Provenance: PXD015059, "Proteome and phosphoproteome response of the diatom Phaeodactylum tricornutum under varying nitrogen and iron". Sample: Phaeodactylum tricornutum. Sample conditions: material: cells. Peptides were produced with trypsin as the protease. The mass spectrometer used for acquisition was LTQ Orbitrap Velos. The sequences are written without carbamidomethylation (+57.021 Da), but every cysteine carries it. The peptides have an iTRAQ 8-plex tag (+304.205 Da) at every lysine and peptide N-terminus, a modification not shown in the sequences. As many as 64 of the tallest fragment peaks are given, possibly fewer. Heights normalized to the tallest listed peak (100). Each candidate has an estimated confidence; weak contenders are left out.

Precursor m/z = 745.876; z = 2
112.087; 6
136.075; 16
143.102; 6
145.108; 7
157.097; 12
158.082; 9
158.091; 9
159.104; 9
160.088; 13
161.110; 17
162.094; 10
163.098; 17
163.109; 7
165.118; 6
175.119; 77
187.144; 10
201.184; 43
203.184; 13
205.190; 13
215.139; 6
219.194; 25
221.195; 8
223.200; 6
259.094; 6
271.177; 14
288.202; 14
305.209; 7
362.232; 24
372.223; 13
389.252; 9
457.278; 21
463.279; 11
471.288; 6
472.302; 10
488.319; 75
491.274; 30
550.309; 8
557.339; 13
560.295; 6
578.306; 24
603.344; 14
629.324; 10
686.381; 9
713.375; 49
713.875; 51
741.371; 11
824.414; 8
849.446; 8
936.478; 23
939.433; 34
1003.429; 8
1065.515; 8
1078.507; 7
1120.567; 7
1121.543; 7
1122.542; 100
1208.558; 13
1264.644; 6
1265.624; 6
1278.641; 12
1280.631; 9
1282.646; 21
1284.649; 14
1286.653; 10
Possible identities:
* GESYM[+15.9949]DVTLR (very high)
Explained intensity: 52%
Bond coverage: 9 of 9
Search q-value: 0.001
Protein: Bifunctional 6-phosphofructo-2-kinase (PF2K1, B7FPH5)
Location: 412-421
Precursor neutral mass: 1489.737 Da
Peaks accounted for: R-NH3 immonium at 112.087, Y immonium at 136.075, y1-NH3 at 158.091, y1 at 175.119, y2-NH3 at 271.177, y2 at 288.202, intact tag at 305.209, b1 at 362.232, y3-NH3 at 372.223, y3 at 389.252, a2 at 463.279, y4-NH3 at 471.288, y4 at 488.319, b2 at 491.274, a3 at 550.309, b3-H2O at 560.295, b3 at 578.306, y5 at 603.344, y6-CH4SO at 686.381, a4 at 713.375, parent-CH4SO++ at 713.875, b4 at 741.371, y7-CH4SO at 849.446, y8-CH4SO at 936.478, b6-CH4SO at 939.433, b6 at 1003.429, y9-CH4SO at 1065.515